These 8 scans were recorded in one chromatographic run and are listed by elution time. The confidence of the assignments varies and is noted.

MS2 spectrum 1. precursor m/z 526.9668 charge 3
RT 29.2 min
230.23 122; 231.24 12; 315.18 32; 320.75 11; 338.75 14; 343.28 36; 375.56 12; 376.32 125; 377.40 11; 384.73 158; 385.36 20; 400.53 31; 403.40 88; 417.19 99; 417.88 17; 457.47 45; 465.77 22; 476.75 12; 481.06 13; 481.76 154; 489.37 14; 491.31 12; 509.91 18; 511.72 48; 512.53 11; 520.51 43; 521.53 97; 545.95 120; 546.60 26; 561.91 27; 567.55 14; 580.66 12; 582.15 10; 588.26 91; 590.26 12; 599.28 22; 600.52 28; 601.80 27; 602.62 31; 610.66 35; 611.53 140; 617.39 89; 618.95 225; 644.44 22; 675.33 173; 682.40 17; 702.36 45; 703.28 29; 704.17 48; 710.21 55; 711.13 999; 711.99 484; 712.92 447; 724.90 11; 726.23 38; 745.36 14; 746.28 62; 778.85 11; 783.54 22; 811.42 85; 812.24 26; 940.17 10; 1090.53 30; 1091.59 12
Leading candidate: (tmt)-LGGPQEEQIK(tmt) plus a sodium ion in place of a proton (+21.982 Da), site not determined (tentative)
Peak annotations: 618.95 -> y9++ | 481.76 -> b7++ | 376.32 -> y1 | 545.95 -> b8++ | 417.19 -> b6++ | 617.39 -> y3 | 746.28 -> y4 | 457.47 -> b3 | 343.28 -> b1 | 315.18 -> a1 | 1090.53 -> b8 | 561.91 -> y7++ | 1091.59 -> b8 M+1 | 377.40 -> y1 M+1

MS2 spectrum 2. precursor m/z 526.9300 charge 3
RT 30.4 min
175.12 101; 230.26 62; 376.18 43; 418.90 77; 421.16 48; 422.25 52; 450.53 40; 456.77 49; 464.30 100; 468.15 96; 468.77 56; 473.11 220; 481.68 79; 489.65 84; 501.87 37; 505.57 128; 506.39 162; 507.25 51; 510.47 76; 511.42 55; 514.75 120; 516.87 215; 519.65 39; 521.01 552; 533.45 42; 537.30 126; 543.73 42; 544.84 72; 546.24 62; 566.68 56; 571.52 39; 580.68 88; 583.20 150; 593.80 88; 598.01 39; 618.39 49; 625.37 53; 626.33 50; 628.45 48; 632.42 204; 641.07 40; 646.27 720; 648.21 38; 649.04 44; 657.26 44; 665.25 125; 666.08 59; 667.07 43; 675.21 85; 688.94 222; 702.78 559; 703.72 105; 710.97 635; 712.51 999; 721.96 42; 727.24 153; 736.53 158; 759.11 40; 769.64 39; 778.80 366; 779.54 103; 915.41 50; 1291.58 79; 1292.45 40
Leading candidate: (tmt)-YASNAVSESMIR, carrying a sodium ion in place of a proton (+21.982 Da) at an undetermined site (good)
Peak annotations: 646.27 -> b10++ | 702.78 -> b11++ | 521.01 -> precursor-H2O+++ | 506.39 -> y4 | 736.53 -> b5 | 727.24 -> y6-NH3 | 537.30 -> b8++ | 665.25 -> b4 | 514.75 -> y9++ | 175.12 -> y1 | 464.30 -> b2 | 593.80 -> y11++ | 580.68 -> b9++ | 1291.58 -> b10 | 666.08 -> b4 M+1 | 422.25 -> y7++ | 507.25 -> y4 M+1 | 657.26 -> y5 | 533.45 -> b3-H2O | 1292.45 -> b10 M+1

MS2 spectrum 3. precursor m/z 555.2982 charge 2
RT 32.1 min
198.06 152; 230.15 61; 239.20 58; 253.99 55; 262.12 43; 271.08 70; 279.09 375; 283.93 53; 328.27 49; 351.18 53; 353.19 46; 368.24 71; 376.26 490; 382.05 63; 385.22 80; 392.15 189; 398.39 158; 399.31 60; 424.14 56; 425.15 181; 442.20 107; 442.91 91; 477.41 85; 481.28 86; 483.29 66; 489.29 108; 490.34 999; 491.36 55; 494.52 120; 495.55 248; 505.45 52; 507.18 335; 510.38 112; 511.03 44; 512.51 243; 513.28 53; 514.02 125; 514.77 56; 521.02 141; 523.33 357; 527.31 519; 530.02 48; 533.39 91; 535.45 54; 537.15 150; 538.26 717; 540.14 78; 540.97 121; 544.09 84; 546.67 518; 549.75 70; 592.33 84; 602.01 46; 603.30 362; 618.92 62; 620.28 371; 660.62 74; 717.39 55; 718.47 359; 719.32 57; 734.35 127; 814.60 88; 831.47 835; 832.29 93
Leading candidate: MM(ox)LDLNK(tmt) (tentative); or M(ox)MLDLNK(tmt) (tentative)
The site of the modification is ambiguous.
Peak annotations under the best match: 490.34 -> y2 | 831.47 -> y5 | 546.67 -> precursor-H2O++ | 376.26 -> y1 | 279.09 -> b2 | 620.28 -> b5 | 603.30 -> y3 | 718.47 -> y4 | 507.18 -> b4 | 392.15 -> b3 | 734.35 -> b6 | 832.29 -> y5 M+1 | 719.32 -> y4 M+1 | 491.36 -> y2 M+1

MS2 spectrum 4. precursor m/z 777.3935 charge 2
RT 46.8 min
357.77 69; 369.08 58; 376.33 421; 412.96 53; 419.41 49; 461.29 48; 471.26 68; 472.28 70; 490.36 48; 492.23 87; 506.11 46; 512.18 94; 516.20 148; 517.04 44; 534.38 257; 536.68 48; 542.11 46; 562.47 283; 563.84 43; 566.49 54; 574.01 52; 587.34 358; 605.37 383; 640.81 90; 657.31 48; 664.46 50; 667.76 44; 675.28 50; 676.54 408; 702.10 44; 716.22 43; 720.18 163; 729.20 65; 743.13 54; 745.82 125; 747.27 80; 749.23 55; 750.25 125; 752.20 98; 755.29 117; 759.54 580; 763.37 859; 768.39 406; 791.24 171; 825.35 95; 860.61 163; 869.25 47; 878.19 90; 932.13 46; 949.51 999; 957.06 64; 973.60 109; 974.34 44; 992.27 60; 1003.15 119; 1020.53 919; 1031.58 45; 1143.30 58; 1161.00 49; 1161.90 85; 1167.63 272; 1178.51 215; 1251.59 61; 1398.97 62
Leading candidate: DGTLFAWSNGEK(tmt) (firm)
Modifications: a TMT 6/10/11-plex tag on K12
Peak annotations: 949.51 -> y6 | 1020.53 -> y7 | 763.37 -> y5 | 376.33 -> y1 | 676.54 -> y4 | 768.39 -> precursor-H2O++ | 605.37 -> b6 | 587.34 -> b6-H2O | 562.47 -> y3 | 1167.63 -> y8 | 534.38 -> b5 | 1178.51 -> b11 | 791.24 -> b7 | 720.18 -> y11++ | 860.61 -> b8-H2O | 516.20 -> b5-H2O | 640.81 -> y9++ | 878.19 -> b8 | 369.08 -> b4-H2O | 1031.58 -> b10-H2O | 517.04 -> b5-H2O M+1 | 974.34 -> b9-H2O

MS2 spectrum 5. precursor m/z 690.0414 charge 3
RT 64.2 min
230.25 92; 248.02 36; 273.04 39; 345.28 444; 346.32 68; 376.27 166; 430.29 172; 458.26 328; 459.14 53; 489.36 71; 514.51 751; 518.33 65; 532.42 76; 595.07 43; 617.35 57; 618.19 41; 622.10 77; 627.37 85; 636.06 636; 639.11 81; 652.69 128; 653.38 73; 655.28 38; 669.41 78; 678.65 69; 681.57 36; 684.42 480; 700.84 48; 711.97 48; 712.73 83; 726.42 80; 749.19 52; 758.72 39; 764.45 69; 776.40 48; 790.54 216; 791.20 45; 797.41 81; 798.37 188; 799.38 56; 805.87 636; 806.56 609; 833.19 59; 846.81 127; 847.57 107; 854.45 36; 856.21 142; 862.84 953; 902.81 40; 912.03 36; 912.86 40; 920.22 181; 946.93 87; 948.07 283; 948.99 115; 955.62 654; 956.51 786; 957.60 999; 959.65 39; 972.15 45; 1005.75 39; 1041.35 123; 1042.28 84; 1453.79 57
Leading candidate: (tmt)-DIPNENELQFQIK(tmt) plus a sodium ion in place of a proton (+21.982 Da), site not determined (good)
Peak annotations: 862.84 -> y12++ | 636.06 -> y8++ | 805.87 -> y11++ | 684.42 -> precursor-H2O+++ | 345.28 -> b1 | 458.26 -> b2 | 790.54 -> b11++ | 798.37 -> b5 | 430.29 -> a2 | 376.27 -> y1 | 652.69 -> b9++ | 846.81 -> b12++ | 797.41 -> y11-NH3++ or y11-H2O++ | 726.42 -> b10++ | 669.41 -> b4 | 532.42 -> b7++ | 489.36 -> y2 | 764.45 -> y4 | 617.35 -> y3 | 799.38 -> b5 M+1 | 459.14 -> b2 M+1 | 1005.75 -> y6

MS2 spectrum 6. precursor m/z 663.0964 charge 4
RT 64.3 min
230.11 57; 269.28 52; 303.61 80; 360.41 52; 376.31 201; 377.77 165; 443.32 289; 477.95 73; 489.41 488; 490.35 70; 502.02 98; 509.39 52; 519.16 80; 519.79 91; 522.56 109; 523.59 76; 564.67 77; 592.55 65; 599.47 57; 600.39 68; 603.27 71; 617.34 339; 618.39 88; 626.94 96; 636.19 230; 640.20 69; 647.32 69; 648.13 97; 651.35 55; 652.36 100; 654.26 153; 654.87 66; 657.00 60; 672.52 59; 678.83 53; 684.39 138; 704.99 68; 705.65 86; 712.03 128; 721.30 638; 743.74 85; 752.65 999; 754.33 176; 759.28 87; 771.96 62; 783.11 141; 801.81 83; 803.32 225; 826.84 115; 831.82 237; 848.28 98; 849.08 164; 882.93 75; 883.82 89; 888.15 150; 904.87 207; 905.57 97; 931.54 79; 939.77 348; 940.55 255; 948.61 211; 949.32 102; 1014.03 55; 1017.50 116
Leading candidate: (tmt)-VAHSFNC(cam)TPIEGMLSHQLK(tmt), carrying a sodium ion in place of a proton (+21.982 Da) at an undetermined site (good)
Peak annotations: 752.65 -> y11++ | 721.30 -> b17+++ | 489.41 -> y2 | 939.77 -> y14++ or b15-H2O++ | 617.34 -> y3 | 443.32 -> b6++ | 803.32 -> y12++ | 948.61 -> b15++ | 904.87 -> b14++ | 376.31 -> y1 | 754.33 -> y4 or b11++ | 783.11 -> b12++ | 848.28 -> b13++ | 618.39 -> y3 M+1 | 882.93 -> y13++ | 477.95 -> y6++ | 490.35 -> y2 M+1 | 647.32 -> y9++ | 600.39 -> y3-NH3 | 599.47 -> y3-H2O | 678.83 -> b10++ | 509.39 -> a3 | 269.28 -> b3++

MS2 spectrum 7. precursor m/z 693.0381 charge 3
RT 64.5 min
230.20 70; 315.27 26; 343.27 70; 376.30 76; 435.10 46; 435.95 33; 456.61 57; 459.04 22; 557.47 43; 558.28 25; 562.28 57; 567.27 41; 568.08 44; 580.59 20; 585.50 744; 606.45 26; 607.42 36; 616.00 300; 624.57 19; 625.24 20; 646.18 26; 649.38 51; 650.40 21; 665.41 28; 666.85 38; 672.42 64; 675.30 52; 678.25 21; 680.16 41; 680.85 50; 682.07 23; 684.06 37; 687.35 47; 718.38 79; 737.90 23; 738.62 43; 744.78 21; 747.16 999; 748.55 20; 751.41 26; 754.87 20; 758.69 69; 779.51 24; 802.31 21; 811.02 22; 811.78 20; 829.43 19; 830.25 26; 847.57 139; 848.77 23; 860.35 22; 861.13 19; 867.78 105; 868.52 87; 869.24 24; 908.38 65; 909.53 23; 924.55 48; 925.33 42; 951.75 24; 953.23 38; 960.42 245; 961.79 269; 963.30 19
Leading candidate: (tmt)-ILEPPEGQDEGVWK(tmt) + a sodium ion in place of a proton (+21.982 Da) (site open) (good)
Peak annotations: 747.16 -> y11++ | 585.50 -> y8++ or b3 | 867.78 -> y13++ | 718.38 -> y4 | 376.30 -> y1 | 343.27 -> b1 | 562.28 -> y2 | 315.27 -> a1 | 779.51 -> b5

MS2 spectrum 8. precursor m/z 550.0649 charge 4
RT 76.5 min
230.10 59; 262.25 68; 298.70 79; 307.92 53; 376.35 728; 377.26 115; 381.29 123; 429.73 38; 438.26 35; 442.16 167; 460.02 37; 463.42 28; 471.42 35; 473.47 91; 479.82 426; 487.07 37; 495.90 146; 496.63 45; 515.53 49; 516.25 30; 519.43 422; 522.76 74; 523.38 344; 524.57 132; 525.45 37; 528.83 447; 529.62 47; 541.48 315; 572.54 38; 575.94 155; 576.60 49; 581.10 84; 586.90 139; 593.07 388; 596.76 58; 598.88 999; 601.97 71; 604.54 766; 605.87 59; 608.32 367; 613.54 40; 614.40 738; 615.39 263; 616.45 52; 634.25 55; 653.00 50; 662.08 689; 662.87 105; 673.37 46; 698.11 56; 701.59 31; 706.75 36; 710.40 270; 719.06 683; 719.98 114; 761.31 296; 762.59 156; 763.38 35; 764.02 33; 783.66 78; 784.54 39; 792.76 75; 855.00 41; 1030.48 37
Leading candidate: (tmt)-VITAFNDGLNHLD(-h2o)SLK(tmt) (fair); or (tmt)-VITAFNDGLNHLDS(-h2o)LK(tmt) (speculative)
The site of the modification is ambiguous.
Peak annotations under the best match: 604.54 -> y9++ | 614.40 -> b4 | 376.35 -> y1 | 662.08 -> y10++ | 719.06 -> y11++ | 528.83 -> y12+++ | 479.82 -> y11+++ | 519.43 -> y7++ | 761.31 -> b5 | 615.39 -> b4 M+1 | 442.16 -> b2 | 762.59 -> b12++ | 575.94 -> y8++ | 495.90 -> b7++ | 381.29 -> b5++ | 377.26 -> y1 M+1 | 581.10 -> b9++ | 673.37 -> y4 | 855.00 -> b14++

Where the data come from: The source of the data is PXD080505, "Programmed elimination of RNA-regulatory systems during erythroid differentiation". The study covers Homo sapiens and Mus musculus. Sorted reticulocytes lysed in urea, reduced/alkylated, chloroform-methanol precipitated, Trypsin/LysC digested, TMT labeled, pooled, basic pH reversed-phase fractionated (12 fractions), nanoLC on Accucore C18, Orbitrap Lumos/Ascend with FAIMS in SPS-MS3 mode. Conditions of this sample: material: sorted blood reticulocytes; method: TMT multiplexed, SPS-MS3 with FAIMS; fraction: BPRP fraction 02. The protein sample was treated with trypsin for digestion. The peptide ions were fragmented by CID. Expect fragment mass errors of up to 0.5 m/z.